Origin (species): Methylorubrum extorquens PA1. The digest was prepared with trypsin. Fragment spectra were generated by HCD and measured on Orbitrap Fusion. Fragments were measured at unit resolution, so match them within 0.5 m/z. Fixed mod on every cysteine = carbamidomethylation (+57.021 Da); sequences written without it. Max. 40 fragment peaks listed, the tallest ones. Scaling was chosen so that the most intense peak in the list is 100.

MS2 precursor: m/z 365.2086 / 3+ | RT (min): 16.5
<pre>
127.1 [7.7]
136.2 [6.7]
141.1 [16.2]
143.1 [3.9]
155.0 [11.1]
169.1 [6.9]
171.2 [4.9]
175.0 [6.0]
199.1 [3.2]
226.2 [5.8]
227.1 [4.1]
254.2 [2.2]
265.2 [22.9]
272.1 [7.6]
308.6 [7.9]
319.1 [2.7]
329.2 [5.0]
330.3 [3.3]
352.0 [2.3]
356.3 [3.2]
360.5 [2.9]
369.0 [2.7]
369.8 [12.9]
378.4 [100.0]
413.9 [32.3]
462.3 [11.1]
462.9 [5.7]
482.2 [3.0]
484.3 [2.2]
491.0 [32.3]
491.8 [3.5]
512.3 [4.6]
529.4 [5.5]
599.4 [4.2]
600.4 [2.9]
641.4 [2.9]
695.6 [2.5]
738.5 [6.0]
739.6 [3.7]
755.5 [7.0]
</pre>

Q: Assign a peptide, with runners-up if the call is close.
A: LGPAPETRPR
Probability correct: 0.99
Alternatives: -

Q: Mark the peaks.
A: 143.1 = a(2); 171.2 = b(2); 254.2 = y(2)-H2O; 265.2 = y(4)++; 378.4 = y(6)++; 413.9 = y(7)++; 462.3 = y(8)++; 491.0 = y(9)++; 529.4 = y(4); 641.4 = y(5)-NH3; 755.5 = y(6)

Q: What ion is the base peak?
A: The peak at m/z 378.4 is the ion y(6)++, which here means the last 6 residues (PETRPR), charge 2+.